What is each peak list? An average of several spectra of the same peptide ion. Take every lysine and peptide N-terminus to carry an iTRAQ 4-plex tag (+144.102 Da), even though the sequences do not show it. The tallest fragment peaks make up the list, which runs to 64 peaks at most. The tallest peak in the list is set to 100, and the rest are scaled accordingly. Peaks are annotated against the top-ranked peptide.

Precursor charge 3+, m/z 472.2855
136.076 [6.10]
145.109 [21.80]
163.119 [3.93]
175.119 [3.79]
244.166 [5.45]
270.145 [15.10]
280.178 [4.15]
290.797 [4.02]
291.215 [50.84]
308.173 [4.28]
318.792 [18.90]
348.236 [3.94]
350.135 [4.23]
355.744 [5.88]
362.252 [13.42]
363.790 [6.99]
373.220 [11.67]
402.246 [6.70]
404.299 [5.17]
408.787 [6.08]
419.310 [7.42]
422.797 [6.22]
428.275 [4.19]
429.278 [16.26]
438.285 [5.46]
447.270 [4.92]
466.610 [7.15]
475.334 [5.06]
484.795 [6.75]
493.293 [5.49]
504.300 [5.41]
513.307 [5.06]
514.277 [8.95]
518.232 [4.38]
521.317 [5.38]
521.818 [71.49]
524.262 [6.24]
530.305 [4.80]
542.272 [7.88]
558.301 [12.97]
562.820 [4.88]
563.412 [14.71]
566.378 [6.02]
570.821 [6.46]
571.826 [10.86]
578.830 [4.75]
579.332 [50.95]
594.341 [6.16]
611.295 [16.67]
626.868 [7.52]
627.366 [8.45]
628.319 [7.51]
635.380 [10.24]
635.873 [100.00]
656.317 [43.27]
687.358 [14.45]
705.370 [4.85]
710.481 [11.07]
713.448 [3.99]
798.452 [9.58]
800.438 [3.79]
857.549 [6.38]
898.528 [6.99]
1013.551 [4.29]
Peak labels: 291.215 y1, 563.412 y2, 710.481 y3, 355.744 y3++, 857.549 y4, 429.278 y4++, 521.818 y6++, 579.332 y7++, 373.220 b2, 558.301 b4, 705.370 b5, 562.820 b7++, 484.795 y5-NH3++, 513.307 y6-NH3++, 570.821 y7-NH3++, 687.358 b5-H2O, 402.246 a3, 530.305 a4, 466.610 precursor-NH3+++, 145.109 cleaved tag
Top candidate: IDGQFFKK, firm
Modifications: only the fixed ones | Molecular formula: C59[13C]9H107N14[15N]3O15 | Calculated monoisotopic mass: 1413.8346 Da | Explained intensity: 44% | Source protein: Proliferating cell nuclear antigen 2 (PCNA2, Q7KQJ9)

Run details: The sample was obtained from Plasmodium falciparum. Peptides were fragmented with HCD.